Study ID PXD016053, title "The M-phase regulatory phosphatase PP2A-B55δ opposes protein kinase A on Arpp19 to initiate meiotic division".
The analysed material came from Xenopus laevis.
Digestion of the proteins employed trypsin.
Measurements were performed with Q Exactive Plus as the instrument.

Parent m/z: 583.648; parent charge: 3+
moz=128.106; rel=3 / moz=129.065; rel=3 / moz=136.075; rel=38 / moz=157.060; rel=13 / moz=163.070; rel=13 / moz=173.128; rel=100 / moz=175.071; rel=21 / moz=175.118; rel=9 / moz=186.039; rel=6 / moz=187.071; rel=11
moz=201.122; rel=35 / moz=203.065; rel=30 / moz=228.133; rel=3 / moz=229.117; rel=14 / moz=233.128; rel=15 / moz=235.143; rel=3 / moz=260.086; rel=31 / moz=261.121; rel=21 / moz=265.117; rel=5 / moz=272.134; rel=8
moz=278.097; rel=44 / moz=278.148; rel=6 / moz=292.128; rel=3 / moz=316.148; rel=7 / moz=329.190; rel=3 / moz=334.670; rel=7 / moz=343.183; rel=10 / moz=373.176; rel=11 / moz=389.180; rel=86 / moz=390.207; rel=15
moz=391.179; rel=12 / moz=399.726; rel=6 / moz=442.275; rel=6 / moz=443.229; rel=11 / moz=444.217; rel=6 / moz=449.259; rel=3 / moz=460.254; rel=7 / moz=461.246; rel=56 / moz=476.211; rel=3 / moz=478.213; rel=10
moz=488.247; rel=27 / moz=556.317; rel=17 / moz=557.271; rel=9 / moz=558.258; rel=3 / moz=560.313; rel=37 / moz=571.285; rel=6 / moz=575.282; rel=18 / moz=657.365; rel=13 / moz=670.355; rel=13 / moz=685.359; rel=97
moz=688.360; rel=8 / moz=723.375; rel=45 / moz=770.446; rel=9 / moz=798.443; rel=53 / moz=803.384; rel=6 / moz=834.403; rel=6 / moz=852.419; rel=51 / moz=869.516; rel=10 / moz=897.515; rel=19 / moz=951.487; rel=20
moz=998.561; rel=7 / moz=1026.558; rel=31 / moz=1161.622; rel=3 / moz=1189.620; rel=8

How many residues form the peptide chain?
15 residues.

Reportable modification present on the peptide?
None.

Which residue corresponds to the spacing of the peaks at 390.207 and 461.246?
The residue matching the gap of 71.039 is alanine (A), residue mass 71.037.

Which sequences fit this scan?
RATLNELVEYVATNR
P(correct): 99%

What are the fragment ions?
685.359 -> b6, 461.246 -> y4, 798.443 -> b7, 852.419 -> y7, 723.375 -> y6, 136.075 -> imm(Y), 560.313 -> y5, 201.122 -> int. VE-28, 1026.558 -> b9, 951.487 -> y8, 897.515 -> b8, 556.317 -> b5, 390.207 -> y3, 229.117 -> int. VE, 657.365 -> a6, 443.229 -> y4-18, 343.183 -> b6^2, 869.516 -> a8, 175.118 -> y1, 770.446 -> a7, 1189.620 -> b10, 272.134 -> y2-17, 334.670 -> b6-17^2, 998.561 -> a9, 442.275 -> b4, 444.217 -> y4-17, 834.403 -> y7-18, 399.726 -> b7^2, 228.133 -> int. LN, 449.259 -> b8^2, 1161.622 -> a10, 329.190 -> b3